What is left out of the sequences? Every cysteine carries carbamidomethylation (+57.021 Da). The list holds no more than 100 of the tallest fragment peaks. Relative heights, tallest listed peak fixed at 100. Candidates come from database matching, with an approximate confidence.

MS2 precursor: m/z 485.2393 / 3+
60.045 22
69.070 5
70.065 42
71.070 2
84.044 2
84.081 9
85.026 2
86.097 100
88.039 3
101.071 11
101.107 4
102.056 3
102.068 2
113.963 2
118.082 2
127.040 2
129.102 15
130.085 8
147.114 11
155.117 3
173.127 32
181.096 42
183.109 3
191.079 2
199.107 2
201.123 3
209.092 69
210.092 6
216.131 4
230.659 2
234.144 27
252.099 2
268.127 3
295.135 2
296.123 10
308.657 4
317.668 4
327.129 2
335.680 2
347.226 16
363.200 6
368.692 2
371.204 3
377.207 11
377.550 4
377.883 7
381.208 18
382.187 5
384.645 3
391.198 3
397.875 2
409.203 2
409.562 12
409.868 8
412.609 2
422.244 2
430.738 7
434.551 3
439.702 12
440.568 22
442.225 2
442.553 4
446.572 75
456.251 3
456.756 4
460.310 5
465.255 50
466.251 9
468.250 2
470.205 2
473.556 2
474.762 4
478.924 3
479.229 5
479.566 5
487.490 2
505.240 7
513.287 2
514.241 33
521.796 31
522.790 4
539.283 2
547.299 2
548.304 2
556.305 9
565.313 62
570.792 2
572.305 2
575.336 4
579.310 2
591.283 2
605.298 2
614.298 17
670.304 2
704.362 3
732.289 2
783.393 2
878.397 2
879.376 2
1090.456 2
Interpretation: EPSIS[+79.9663]REDLISK, 0.99
Modified residues: phosphorylation on S5 | Calculated mass: 1452.6861 Da | Matched intensity: 64% | Bonds covered: 9 of 11 | Measured neutral mass: 1452.696 Da | Order not fixed by the main ion series: E1-P2, R6-E7
Ion assignments:
60.045 immonium S
70.065 immonium P
71.070 immonium P iso1
84.044 immonium E-H2O
84.081 immonium K-NH3
86.097 immonium L/I
88.039 immonium D
101.107 immonium K
102.056 a1
129.102 y1-H2O
130.085 y1-NH3
147.114 y1
173.127 int SI-CO
199.107 a2
201.123 int SI
209.092 b2-H2O
216.131 y2-H2O
230.659 y4^2
234.144 y2
296.123 b3-H2O
347.226 y3
391.198 b7-H3PO4^2
409.203 b4-H2O
409.868 y10^3
430.738 y7^2
460.310 y4
465.255 y8-H3PO4^2
479.229 precursor-H2O^3
479.566 precursor-NH3^3
505.240 y8-H2O^2
514.241 y8^2
521.796 y9-H3PO4^2
565.313 y10-H3PO4^2
570.792 y9^2
575.336 y5
605.298 b11-H3PO4^2
614.298 y10^2
732.289 b6-H2O
1090.456 b9-NH3

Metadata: organism=Capra hircus. Sample details: strain: Murciano-Granadina; material: mature milk whey; time: full lactation; method: reversed-phase LC-MS/MS, positive mode, Q-TOF. Protease used: trypsin.